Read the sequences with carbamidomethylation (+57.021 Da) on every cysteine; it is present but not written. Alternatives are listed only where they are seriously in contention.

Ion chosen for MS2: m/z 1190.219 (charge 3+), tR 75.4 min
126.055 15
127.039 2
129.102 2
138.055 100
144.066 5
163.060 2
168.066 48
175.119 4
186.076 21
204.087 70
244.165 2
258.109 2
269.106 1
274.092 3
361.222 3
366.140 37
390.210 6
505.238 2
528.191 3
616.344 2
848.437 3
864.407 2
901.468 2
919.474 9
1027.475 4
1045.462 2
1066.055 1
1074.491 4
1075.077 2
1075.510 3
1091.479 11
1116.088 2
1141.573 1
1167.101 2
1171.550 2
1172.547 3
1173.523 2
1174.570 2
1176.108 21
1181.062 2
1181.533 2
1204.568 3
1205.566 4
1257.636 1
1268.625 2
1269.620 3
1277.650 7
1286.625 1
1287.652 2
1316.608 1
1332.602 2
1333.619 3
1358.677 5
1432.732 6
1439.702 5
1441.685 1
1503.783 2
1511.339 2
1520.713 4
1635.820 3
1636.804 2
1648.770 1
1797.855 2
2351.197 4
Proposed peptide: KTLSWTMAPSALGVMN(+1419.50)VSVR isolated at M+1 (90%)
PTMs: an N-glycan of composition HexNAc3Hex5 on N16; Chemical formula: C148H247N29O67S2; Bond coverage: 5 of 19; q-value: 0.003; Precursor neutral mass: 3567.635 Da (M+1 peak)
Peak identities:
m/z 138.055: HexNAc fragment oxonium
m/z 144.066: HexNAc fragment oxonium
m/z 168.066: HexNAc-2H2O oxonium
m/z 175.119: y1+
m/z 186.076: HexNAc-H2O oxonium
m/z 204.087: HexNAc oxonium
m/z 361.222: y3+
m/z 366.140: HexHexNAc oxonium
m/z 528.191: Hex2HexNAc oxonium
m/z 616.344: b5+
m/z 848.437: b7+
m/z 901.468: b8-H2O+
m/z 919.474: b8+
m/z 1176.108: Y1++
m/z 1277.650: Y2++
m/z 1358.677: Y3++
m/z 1439.702: Y4++
m/z 1520.713: Y5++
m/z 2351.197: Y1+

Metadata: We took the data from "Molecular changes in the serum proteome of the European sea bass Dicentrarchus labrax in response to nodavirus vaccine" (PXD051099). The origin of the sample is Dicentrarchus labrax. Sample conditions: material: blood serum. Protease: trypsin. Acquired on Orbitrap Exploris 480.